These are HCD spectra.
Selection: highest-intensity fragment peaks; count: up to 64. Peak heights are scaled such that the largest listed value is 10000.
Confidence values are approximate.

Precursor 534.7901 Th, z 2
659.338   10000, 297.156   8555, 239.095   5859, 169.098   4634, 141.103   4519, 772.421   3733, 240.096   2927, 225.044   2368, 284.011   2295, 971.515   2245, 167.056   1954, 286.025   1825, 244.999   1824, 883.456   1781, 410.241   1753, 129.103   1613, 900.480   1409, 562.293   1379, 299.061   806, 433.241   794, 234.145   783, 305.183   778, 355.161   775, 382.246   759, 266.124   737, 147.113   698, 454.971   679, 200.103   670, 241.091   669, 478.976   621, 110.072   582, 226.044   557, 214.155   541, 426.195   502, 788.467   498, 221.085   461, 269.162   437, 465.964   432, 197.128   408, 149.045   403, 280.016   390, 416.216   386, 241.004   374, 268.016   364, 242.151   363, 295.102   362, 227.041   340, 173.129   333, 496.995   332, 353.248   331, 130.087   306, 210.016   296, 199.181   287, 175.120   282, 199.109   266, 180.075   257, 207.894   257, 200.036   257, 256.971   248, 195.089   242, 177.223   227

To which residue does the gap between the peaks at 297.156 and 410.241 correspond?
With a residue mass of 113.084, leucine or isoleucine (L/I) matches the gap of 113.085.

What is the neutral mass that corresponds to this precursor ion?
Take the m/z, subtract 1.00728, multiply what remains by 2, and you get 1067.566 Da.

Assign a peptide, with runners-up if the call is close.
PAQLPEQASK (almost certain, 99%)

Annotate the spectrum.
659.338: y6+; 297.156: b3+; 169.098: b2+; 141.103: a2+; 772.421: y7+; 971.515: y9+; 883.456: y8-NH3+; 410.241: b4+; 129.103: y1-H2O+; 900.480: y8+; 433.241: y4+; 234.145: y2+; 305.183: y3+; 355.161: internal PEQ; 382.246: a4+; 147.113: y1+; 200.103: internal AQ; 214.155: internal QL-CO; 269.162: a3+; 416.216: y4-NH3+; 242.151: internal QL; 130.087: y1-NH3+